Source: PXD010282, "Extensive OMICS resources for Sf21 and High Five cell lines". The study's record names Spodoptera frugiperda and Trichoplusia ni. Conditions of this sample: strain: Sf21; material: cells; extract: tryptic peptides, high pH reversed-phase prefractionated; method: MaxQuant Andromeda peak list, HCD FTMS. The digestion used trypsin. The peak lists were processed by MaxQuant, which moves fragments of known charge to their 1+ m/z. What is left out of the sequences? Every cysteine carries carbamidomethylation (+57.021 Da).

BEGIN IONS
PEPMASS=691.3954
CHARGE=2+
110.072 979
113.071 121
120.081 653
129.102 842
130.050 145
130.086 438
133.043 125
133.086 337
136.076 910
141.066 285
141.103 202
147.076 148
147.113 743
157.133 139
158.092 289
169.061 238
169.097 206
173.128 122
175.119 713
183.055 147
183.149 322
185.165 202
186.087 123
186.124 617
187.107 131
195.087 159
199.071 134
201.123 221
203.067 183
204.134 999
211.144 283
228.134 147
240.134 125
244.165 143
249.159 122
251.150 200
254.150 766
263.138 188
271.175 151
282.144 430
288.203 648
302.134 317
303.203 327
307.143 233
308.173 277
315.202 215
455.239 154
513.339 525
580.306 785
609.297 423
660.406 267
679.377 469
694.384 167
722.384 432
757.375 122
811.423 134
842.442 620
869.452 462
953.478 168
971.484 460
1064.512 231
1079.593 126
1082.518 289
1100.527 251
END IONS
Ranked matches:
1. SDVLGHIFPLVGK, 0.99
Molecular formula: C65H104N16O17
Backbone bonds with an ion: 8 of 12
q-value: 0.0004
Observed mass: 1380.776 Da
Residues the ladder does not order: S1-D2, L4-H6, P9-L10
Peak labels:
y1 147.113
y2 204.134
y3 303.203
y5 513.339
y6 660.406
b2 203.067
b3 302.134
b6 609.297
b7 722.384
b8 869.452
b10 1079.593
y1-H2O 129.102
y1-NH3 130.086
y2-H2O 186.124
y2-NH3 187.107
a7 694.384
internal LGH 308.173
internal GHIF 455.239
Imm-H 110.072
Imm-F 120.081